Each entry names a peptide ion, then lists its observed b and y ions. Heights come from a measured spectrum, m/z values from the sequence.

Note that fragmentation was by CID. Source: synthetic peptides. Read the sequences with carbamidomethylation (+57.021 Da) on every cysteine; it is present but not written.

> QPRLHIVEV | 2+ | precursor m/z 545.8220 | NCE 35
226.119 18 b_2
247.129 125 y_2
248.156 18 b_4²⁺
298.674 18 y_5²⁺
316.685 36 b_5²⁺
346.197 161 y_3
373.227 161 b_6²⁺
382.220 36 b_3
422.761 321 b_7²⁺
433.266 54 y_7²⁺
459.281 71 y_4
481.793 54 y_8²⁺
487.283 999 b_8²⁺
495.304 71 b_4
596.340 36 y_5
632.363 125 b_5
709.424 18 y_6
745.447 303 b_6
844.515 339 b_7
865.525 36 y_7
973.558 54 b_8

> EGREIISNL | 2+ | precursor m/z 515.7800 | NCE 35
246.145 62 y_2
333.177 247 y_3
343.172 21 b_3
349.695 21 b_6²⁺
393.211 21 b_7²⁺
422.748 21 y_7²⁺
446.261 82 y_4
450.233 258 b_8²⁺
451.259 999 y_8²⁺
472.215 41 b_4
585.299 82 b_5
688.388 10 y_6
698.383 268 b_6
785.415 82 b_7
899.458 93 b_8
901.510 124 y_8

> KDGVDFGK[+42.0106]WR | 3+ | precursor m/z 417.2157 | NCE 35
175.119 90 y_1
181.103 60 y_2²⁺
200.613 30 b_4²⁺
244.129 30 b_2
258.127 20 b_5²⁺
266.156 210 y_3²⁺
294.666 420 y_4²⁺
301.151 10 b_3
331.661 100 b_6²⁺
360.172 250 b_7²⁺
361.198 999 y_2
368.200 430 y_5²⁺
400.219 140 b_4
425.714 30 y_6²⁺
445.224 460 b_8²⁺
503.759 50 y_8²⁺
515.246 440 b_5
531.304 300 y_3
538.264 70 b_9²⁺
561.272 70 y_9²⁺
588.325 430 y_4
662.314 210 b_6
719.336 70 b_7
735.394 30 y_5
889.441 20 b_8

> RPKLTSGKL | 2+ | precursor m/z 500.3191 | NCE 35
254.161 40 b_2
260.197 10 y_2
382.256 10 b_3
404.250 20 y_4
422.269 20 y_8²⁺
434.772 999 b_8²⁺
596.388 20 b_5
683.420 20 b_6
740.441 110 b_7
746.477 20 y_7
843.530 20 y_8